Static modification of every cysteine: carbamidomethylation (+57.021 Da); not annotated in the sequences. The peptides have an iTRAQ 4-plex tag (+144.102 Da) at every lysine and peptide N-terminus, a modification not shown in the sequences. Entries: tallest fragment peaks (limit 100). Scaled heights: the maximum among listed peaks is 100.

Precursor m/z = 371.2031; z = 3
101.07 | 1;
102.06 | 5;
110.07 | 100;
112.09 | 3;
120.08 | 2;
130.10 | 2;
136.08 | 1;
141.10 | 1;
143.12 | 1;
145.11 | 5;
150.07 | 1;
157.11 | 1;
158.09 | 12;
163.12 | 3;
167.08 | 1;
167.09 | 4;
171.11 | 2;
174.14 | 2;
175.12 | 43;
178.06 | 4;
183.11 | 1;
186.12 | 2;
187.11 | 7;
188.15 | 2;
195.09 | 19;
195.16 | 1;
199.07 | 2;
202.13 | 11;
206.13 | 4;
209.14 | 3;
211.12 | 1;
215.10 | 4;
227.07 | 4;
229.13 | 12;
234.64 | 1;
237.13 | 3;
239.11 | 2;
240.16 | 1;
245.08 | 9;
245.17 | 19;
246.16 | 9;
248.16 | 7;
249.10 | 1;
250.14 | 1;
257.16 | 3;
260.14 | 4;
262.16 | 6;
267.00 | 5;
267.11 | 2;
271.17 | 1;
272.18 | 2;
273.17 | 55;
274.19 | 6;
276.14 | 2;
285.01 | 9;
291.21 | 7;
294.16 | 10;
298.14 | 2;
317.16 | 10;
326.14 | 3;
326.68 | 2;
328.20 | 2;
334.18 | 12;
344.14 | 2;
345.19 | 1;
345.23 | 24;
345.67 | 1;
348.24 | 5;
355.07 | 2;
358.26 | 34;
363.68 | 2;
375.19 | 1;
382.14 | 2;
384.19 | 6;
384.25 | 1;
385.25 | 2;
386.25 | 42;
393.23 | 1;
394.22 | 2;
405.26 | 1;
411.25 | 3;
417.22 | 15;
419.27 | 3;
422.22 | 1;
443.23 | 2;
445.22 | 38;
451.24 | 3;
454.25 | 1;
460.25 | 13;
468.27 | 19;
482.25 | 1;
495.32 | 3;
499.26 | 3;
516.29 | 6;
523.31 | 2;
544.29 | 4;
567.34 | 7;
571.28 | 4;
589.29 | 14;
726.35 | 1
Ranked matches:
* GALHEDVAR - almost certain
PTMs: only the fixed ones
Molecular formula: C44[13C]3H78N15[15N]O15
Cleavages seen: 8 of 8
Protein match: Testis-specific serine/threonine-protein kinase 2 (Tssk2, O54863)
Protein positions: 106-114
Species: Mus musculus
Neutral mass: 1110.587 Da
Peak labels: immonium E = 102.06 | immonium H = 110.07 | immonium R-NH3 = 112.09 | internal VA-CO = 143.12 | tag ion = 145.11 | y1-H2O = 157.11 | y1-NH3 = 158.09 | internal VA = 171.11 | a1 = 174.14 | y1 = 175.12 | internal DV-CO = 187.11 | b1 = 202.13 | internal DV = 215.10 | internal ED-H2O = 227.07 | y2-NH3 = 229.13 | internal HE-CO = 239.11 | internal ED = 245.08 | a2 = 245.17 | y2 = 246.16 | internal HE-H2O = 249.10 | b4++ = 262.16 | internal HE = 267.11 | b2 = 273.17 | internal EDV-H2O = 326.14 | b5++ = 326.68 | y3-NH3 = 328.20 | internal EDV = 344.14 | y3 = 345.23 | a3 = 358.26 | y6++ = 363.68 | b6-H2O++ = 375.19 | internal HED = 382.14 | b6++ = 384.19 | b3 = 386.25 | y4-NH3 = 443.23 | y4 = 460.25 | a4 = 495.32 | b4 = 523.31 | y5-H2O = 571.28 | y5 = 589.29 | y6 = 726.35

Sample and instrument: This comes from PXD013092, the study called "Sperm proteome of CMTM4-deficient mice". Sample organism: Mus musculus. Recorded for this sample: material: sperm; itraq mix: Cmtm4 knockout and wild type. The protein sample was treated with trypsin for digestion. The measurements were made on Q Exactive.